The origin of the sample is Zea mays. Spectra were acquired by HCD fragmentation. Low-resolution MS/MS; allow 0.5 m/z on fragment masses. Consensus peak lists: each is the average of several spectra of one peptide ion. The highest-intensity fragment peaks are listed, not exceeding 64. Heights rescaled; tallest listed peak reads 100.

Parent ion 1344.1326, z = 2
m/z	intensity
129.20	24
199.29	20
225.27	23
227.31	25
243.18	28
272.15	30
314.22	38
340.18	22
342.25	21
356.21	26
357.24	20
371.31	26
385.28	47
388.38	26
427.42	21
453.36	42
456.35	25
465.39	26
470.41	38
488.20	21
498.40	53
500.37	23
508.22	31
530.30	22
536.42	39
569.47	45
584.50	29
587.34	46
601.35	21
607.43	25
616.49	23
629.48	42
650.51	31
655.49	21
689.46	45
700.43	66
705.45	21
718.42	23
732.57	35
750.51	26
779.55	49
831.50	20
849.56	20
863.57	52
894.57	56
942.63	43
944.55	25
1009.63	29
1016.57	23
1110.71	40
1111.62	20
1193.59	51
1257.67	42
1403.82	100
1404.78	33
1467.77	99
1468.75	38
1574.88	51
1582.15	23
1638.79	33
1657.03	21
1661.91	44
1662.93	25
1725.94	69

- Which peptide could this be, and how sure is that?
  #1 LLEAAMAYVSGNPIM[+15.9949]TDDEFDQLK (confident)

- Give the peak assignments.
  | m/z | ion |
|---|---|
| 129.20 | y1-H2O |
| 199.29 | a2 |
| 227.31 | b2 |
| 356.21 | b3 |
| 371.31 | y3-NH3 |
| 388.38 | y3 |
| 427.42 | b4 |
| 470.41 | a5 |
| 498.40 | b5 |
| 629.48 | b6 |
| 650.51 | y5 |
| 700.43 | b7 |
| 779.55 | y6 |
| 863.57 | b8 |
| 894.57 | y7 |
| 944.55 | b9-H2O |
| 1009.63 | y8 |
| 1110.71 | y9 |
| 1111.62 | y9 13C |
| 1257.67 | y10 |
| 1467.77 | y12 |
| 1468.75 | y12 13C |
| 1638.79 | y14 |
| 1661.91 | b16-NH3 |
| 1662.93 | b16-NH3 13C |
| 1725.94 | y15 |

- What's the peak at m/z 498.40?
  What appears at m/z 498.40 is b5, namely the first 5 residues (LLEAA), charge 1+.